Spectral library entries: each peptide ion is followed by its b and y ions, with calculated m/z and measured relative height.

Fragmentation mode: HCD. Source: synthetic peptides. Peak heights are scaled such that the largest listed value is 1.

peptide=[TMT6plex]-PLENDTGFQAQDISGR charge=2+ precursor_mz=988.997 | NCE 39
ion at 175.119, 0.220 y1+
ion at 232.140, 0.090 y2+
ion at 319.172, 0.160 y3+
ion at 327.223, 0.050 b1+
ion at 432.257, 1.000 y4+
ion at 440.307, 0.290 b2+
ion at 547.283, 0.110 y5+
ion at 569.350, 0.280 b3+
ion at 675.342, 0.060 y6+
ion at 683.393, 0.100 b4+
ion at 746.379, 0.080 y7+
ion at 798.419, 0.360 b5+
ion at 874.438, 0.040 y8+
ion at 899.467, 0.100 b6+
ion at 956.489, 0.210 b7+
ion at 1021.506, 0.030 y9+
ion at 1078.528, 0.080 y10+
ion at 1103.557, 0.120 b8+
ion at 1179.575, 0.310 y11+
ion at 1231.616, 0.060 b9+
ion at 1294.602, 0.040 y12+
ion at 1302.653, 0.030 b10+
ion at 1408.645, 0.070 y13+
ion at 1430.711, 0.020 b11+
ion at 1537.688, 0.030 y14+
ion at 1545.738, 0.030 b12+
ion at 1650.772, 0.020 y15+
ion at 1802.876, 0.020 b15+

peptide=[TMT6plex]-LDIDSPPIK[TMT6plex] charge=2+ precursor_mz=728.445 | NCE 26
ion at 342.236, 0.020 y4++
ion at 343.254, 0.240 b1+
ion at 376.276, 0.300 y1+
ion at 458.281, 0.490 b2+
ion at 489.360, 0.010 y2+
ion at 571.365, 0.140 b3+
ion at 586.413, 0.140 y3+
ion at 683.465, 0.630 y4+
ion at 686.392, 1.000 b4+
ion at 770.497, 0.940 y5+
ion at 773.424, 0.440 b5+
ion at 870.477, 0.030 b6+
ion at 885.524, 0.170 y6+
ion at 998.608, 0.270 y7+
ion at 1080.614, 0.120 b8+
ion at 1113.635, 0.190 y8+

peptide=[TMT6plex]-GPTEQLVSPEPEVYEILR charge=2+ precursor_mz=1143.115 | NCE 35
ion at 175.119, 0.380 y1+
ion at 287.192, 0.350 b1+
ion at 288.203, 0.100 y2+
ion at 401.287, 0.220 y3+
ion at 485.292, 0.150 b3+
ion at 530.330, 0.060 y4+
ion at 614.335, 0.550 b4+
ion at 693.393, 0.130 y5+
ion at 742.393, 0.820 b5+
ion at 792.461, 0.310 y6+
ion at 855.477, 0.890 b6+
ion at 921.504, 0.020 y7+
ion at 954.546, 1.000 b7+
ion at 1018.557, 0.960 y8+
ion at 1041.578, 0.730 b8+
ion at 1147.599, 0.050 y9+
ion at 1244.652, 0.770 y10+
ion at 1267.673, 0.470 b10+
ion at 1331.684, 0.990 y11+
ion at 1430.753, 0.580 y12+
ion at 1493.769, 0.090 b12+
ion at 1543.837, 0.330 y13+
ion at 1592.837, 0.060 b13+
ion at 1671.895, 0.260 y14+
ion at 1800.938, 0.100 y15+
ion at 1901.985, 0.040 y16+
ion at 1999.038, 0.140 y17+

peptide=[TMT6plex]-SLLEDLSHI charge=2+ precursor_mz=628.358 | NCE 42
ion at 269.161, 0.350 y2+
ion at 317.202, 0.160 b1+
ion at 356.193, 0.060 y3+
ion at 430.286, 0.260 b2+
ion at 469.277, 0.020 y4+
ion at 543.370, 0.240 b3+
ion at 562.811, 0.010 b8++
ion at 584.304, 0.010 y5+
ion at 672.413, 0.180 b4+
ion at 787.440, 1.000 b5+
ion at 900.524, 0.190 b6+
ion at 987.556, 0.140 b7+

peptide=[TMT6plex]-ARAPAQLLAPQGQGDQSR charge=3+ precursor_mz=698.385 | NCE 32
ion at 175.119, 0.040 y1+
ion at 229.158, 0.010 b2++
ion at 262.151, 0.010 y2+
ion at 264.676, 0.010 b3++
ion at 348.721, 0.010 b5++
ion at 390.210, 0.170 y3+
ion at 412.751, 0.150 b6++
ion at 438.202, 0.010 y8++
ion at 469.293, 0.380 b7++
ion at 486.728, 0.490 y9++
ion at 522.247, 0.110 y10++
ion at 525.835, 0.750 b8++
ion at 561.353, 1.000 b9++
ion at 562.258, 0.060 y5+
ion at 609.880, 0.030 b10++
ion at 673.909, 0.070 b11++
ion at 690.317, 0.030 y6+
ion at 696.435, 0.010 b5+
ion at 702.420, 0.020 b12++
ion at 747.338, 0.170 y7+
ion at 766.449, 0.030 b13++
ion at 824.494, 0.040 b6+
ion at 852.473, 0.130 b15++
ion at 875.397, 0.060 y8+
ion at 937.578, 0.050 b7+
ion at 972.449, 0.540 y9+
ion at 1043.486, 0.150 y10+
ion at 1050.662, 0.050 b8+
ion at 1121.699, 0.140 b9+
ion at 1156.571, 0.050 y11+
ion at 1269.655, 0.020 y12+

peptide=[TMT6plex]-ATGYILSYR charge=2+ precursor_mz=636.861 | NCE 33
ion at 175.119, 1.000 y1+
ion at 301.207, 0.540 b1+
ion at 338.182, 0.110 y2+
ion at 402.255, 0.170 b2+
ion at 425.214, 0.090 y3+
ion at 459.276, 0.190 b3+
ion at 538.298, 0.090 y4+
ion at 622.340, 0.720 b4+
ion at 651.382, 0.060 y5+
ion at 735.424, 0.570 b5+
ion at 814.446, 0.030 y6+
ion at 848.508, 0.300 b6+
ion at 871.467, 0.110 y7+
ion at 935.540, 0.200 b7+
ion at 972.515, 0.220 y8+
ion at 1098.603, 0.060 b8+

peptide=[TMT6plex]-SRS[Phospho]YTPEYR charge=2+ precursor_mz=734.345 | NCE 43
ion at 175.119, 0.650 y1+
ion at 317.202, 0.100 b1+
ion at 338.182, 1.000 y2+
ion at 467.225, 0.010 y3+
ion at 473.303, 0.150 b2+
ion at 564.278, 0.200 y4+
ion at 665.325, 0.040 y5+
ion at 828.389, 0.080 y6+

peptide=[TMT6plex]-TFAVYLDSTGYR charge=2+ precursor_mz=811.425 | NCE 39
ion at 175.119, 0.330 y1+
ion at 331.218, 0.350 b1+
ion at 338.182, 0.030 y2+
ion at 395.204, 0.070 y3+
ion at 478.286, 0.270 b2+
ion at 496.251, 0.040 y4+
ion at 549.323, 0.510 b3+
ion at 583.283, 1.000 y5+
ion at 648.392, 0.480 b4+
ion at 698.310, 0.070 y6+
ion at 924.539, 0.070 b6+
ion at 974.458, 0.170 y8+
ion at 1039.566, 0.210 b7+
ion at 1073.526, 0.090 y9+
ion at 1126.598, 0.030 b8+
ion at 1144.563, 0.130 y10+
ion at 1291.632, 0.150 y11+
ion at 1447.731, 0.030 b11+

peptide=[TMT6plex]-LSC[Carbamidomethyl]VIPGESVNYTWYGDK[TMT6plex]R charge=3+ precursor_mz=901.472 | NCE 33
ion at 175.119, 0.210 y1+
ion at 266.692, 0.530 y2++
ion at 343.254, 0.410 b1+
ion at 352.716, 0.030 y4++
ion at 430.286, 0.170 b2+
ion at 527.288, 0.030 y6++
ion at 532.377, 0.470 y2+
ion at 577.811, 0.040 y7++
ion at 590.317, 0.580 b3+
ion at 689.385, 0.870 b4+
ion at 704.425, 0.100 y4+
ion at 716.365, 0.060 y9++
ion at 802.469, 1.000 b5+
ion at 809.415, 0.040 y11++
ion at 867.489, 0.130 y5+
ion at 950.973, 0.270 y14++
ion at 956.544, 0.050 b7+
ion at 1007.515, 0.050 y15++
ion at 1053.568, 0.110 y6+
ion at 1085.586, 0.090 b8+
ion at 1154.616, 0.200 y7+
ion at 1172.618, 0.090 b9+
ion at 1264.648, 0.040 b18++
ion at 1317.679, 0.090 y8+
ion at 1431.722, 0.110 y9+
ion at 1530.790, 0.040 y10+
ion at 1617.822, 0.040 y11+
ion at 1900.939, 0.140 y14+

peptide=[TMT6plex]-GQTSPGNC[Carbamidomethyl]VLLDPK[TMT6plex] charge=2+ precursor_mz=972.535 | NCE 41
ion at 287.192, 0.100 b1+
ion at 376.276, 0.180 y1+
ion at 415.250, 0.180 b2+
ion at 473.328, 1.000 y2+
ion at 516.298, 0.150 b3+
ion at 588.355, 0.020 y3+
ion at 603.330, 0.210 b4+
ion at 757.404, 0.030 b6+
ion at 871.447, 0.060 b7+
ion at 1031.478, 0.060 b8+
ion at 1130.546, 0.030 b9+
ion at 1243.630, 0.020 b10+
ion at 1471.741, 0.010 b12+

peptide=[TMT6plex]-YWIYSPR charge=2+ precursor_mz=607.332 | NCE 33
ion at 175.119, 0.582 y1+
ion at 272.172, 0.527 y2+
ion at 359.204, 0.218 y3+
ion at 393.234, 1.000 b1+
ion at 522.267, 0.291 y4+
ion at 579.313, 0.764 b2+
ion at 635.351, 0.291 y5+
ion at 692.397, 0.800 b3+
ion at 821.430, 0.527 y6+
ion at 855.460, 0.436 b4+
ion at 942.492, 0.436 b5+
ion at 1039.545, 0.055 b6+